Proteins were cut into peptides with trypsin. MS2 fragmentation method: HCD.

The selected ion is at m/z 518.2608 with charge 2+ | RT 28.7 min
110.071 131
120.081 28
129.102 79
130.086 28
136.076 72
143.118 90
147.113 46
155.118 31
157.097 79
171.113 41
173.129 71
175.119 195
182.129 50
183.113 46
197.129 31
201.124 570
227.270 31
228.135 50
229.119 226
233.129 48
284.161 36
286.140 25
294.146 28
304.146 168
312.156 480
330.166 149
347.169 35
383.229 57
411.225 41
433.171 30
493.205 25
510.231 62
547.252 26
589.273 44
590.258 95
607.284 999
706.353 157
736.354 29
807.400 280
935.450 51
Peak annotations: 136.08 is Imm-Y | 175.12 is y1+ | 197.13 is internal VP | 201.12 is a2+ | 229.12 is b2+ | 304.15 is y5++ | 312.16 is b3-H2O+ | 330.17 is b3+ | 347.17 is y3+ | 411.23 is b4-H2O+ | 433.17 is internal PYGD | 493.21 is y4-NH3+ | 510.23 is y4+ | 589.27 is y5-H2O+ | 590.26 is y5-NH3+ | 607.28 is y5+ | 706.35 is y6+ | 807.40 is y7+
Candidate peptides:
1. DLTVPYGDR - 0.99
Modified residues: none; Chemical formula: C45H70N12O16; Monoisotopic mass: 1034.5033 Da; Precursor error: +3.6 ppm; Matched intensity: 77%; Observed mass: 1034.507 Da; Order taken from the database: D1-L2, G7-D8